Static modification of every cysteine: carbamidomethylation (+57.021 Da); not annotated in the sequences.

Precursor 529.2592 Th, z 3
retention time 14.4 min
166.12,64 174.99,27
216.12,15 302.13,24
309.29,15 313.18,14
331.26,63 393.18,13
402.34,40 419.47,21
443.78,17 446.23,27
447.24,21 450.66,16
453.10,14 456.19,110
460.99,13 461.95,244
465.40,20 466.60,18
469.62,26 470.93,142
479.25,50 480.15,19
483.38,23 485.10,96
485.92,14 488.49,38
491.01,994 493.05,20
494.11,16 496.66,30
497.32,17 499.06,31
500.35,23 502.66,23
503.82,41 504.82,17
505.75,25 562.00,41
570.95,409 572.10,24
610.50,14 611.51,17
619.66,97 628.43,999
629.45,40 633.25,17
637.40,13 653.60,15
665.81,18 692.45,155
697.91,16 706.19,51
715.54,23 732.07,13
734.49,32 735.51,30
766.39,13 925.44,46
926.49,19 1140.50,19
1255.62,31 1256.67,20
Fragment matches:
y7^2: 402.34
y8^2 +H: 470.93
y12^2: 692.45
y13^3 +S: 491.01
y4-17: 500.35
y12-18^3: 456.19
y8-18^2 or y12^3: 461.95
b9^2 or y13-18^3: 485.10
y10^2 or b11^2: 570.95
b12^2 or y11^2: 628.43
Candidates, best first:
1. DSKDSLHANTAN(+0.98)RR - 85%
2. DSKDSLHAN(+0.98)TANRR - 15%
Positional isomers that this scan does not fully resolve.
Calculated monoisotopic mass: 1584.7604 Da | Matched intensity: 70% | Bond coverage: 4 of 13 | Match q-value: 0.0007 | Order not shown by the fragments: K3-L6, A8-R14

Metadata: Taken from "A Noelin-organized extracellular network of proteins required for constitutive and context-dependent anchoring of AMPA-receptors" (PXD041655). Species listed for the study: Mus musculus and Rattus norvegicus. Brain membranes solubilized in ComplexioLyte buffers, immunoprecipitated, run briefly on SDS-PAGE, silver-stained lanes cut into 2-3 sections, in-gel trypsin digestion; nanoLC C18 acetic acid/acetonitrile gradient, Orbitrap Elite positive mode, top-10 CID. Protease: trypsin. Fragmentation was done with CID. Expect fragment mass errors of up to 0.5 m/z.